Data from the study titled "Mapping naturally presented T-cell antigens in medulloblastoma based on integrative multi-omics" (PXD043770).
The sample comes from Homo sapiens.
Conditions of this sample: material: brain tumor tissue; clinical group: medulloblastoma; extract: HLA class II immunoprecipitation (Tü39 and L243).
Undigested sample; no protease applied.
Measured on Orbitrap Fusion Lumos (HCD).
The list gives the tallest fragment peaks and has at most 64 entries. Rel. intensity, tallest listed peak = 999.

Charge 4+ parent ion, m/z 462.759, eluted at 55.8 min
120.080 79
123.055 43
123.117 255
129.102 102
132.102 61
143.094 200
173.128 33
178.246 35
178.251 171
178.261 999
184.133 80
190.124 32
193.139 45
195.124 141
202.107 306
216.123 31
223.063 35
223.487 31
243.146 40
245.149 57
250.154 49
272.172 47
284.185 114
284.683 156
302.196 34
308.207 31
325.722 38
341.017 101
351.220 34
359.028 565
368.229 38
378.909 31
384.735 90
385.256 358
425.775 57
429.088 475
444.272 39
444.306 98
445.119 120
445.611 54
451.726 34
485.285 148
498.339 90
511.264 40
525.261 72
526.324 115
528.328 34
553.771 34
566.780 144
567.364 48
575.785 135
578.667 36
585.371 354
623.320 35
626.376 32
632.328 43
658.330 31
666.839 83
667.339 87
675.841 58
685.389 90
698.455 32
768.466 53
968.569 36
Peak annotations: 120.08 immonium F; 132.10 y1; 284.19 y5-H2O²⁺; 368.23 y3-NH3; 385.26 y3; 451.73 b7²⁺; 498.34 y4; 525.26 b8²⁺; 566.78 b9-H2O²⁺; 567.36 y5-H2O; 575.79 b9²⁺; 585.37 y5; 623.32 b10-H2O²⁺; 632.33 b10²⁺; 666.84 b11-H2O²⁺; 667.34 b11-H2O²⁺ M+1; 675.84 b11²⁺; 698.46 y6
Plausible peptides:
1. KDTYRHTFTLSLPRL	0.99
Modified residues: none; Chemical formula: C84H134N24O23; Theoretical neutral mass: 1847.0054 Da; Explained intensity: 26%; Bonds covered: 7 of 14; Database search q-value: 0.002; Observed mass: 1847.007 Da; Order not shown by the fragments: K1-T7, P13-R14